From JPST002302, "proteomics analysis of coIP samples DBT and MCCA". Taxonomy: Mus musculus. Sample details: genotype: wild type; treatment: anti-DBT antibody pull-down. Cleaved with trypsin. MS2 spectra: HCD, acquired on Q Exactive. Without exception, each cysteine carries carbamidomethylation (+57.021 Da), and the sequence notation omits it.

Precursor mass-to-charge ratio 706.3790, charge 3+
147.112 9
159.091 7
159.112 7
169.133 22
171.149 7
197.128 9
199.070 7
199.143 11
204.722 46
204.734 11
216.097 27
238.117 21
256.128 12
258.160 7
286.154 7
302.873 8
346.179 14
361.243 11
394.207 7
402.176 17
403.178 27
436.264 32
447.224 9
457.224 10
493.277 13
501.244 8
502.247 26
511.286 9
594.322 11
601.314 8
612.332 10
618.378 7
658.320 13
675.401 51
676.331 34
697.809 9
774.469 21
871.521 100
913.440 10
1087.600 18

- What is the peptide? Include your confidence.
  VVM(ox)TQTPASVSEPVGGTVTIK
Estimated confidence: 0.90

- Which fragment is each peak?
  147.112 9 y1
159.091 7 ?
159.112 7 ?
169.133 22 int PV-CO
171.149 7 a2
197.128 9 int PV
199.070 7 ?
199.143 11 b2
204.722 46 ?
204.734 11 ?
216.097 27 int GGT
238.117 21 int PAS-H2O
256.128 12 int PAS
258.160 7 ?
286.154 7 ?
302.873 8 ?
346.179 14 b3
361.243 11 y3
394.207 7 ?
402.176 17 ?
403.178 27 int SVSE
436.264 32 y9++
447.224 9 b4
457.224 10 ?
493.277 13 ?
501.244 8 ?
502.247 26 ?
511.286 9 b5-CH4SO
594.322 11 ?
601.314 8 ?
612.332 10 b6-CH4SO
618.378 7 y6
658.320 13 b6-H2O
675.401 51 y7
676.331 34 b6
697.809 9 ?
774.469 21 y8
871.521 100 y9
913.440 10 b9-H2O
1087.600 18 y11

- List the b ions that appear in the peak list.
  b2, b3, b4 and b6.

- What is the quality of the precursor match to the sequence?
  Theoretical m/z 706.3768; mass error +3.1 ppm.

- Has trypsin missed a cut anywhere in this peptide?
  No.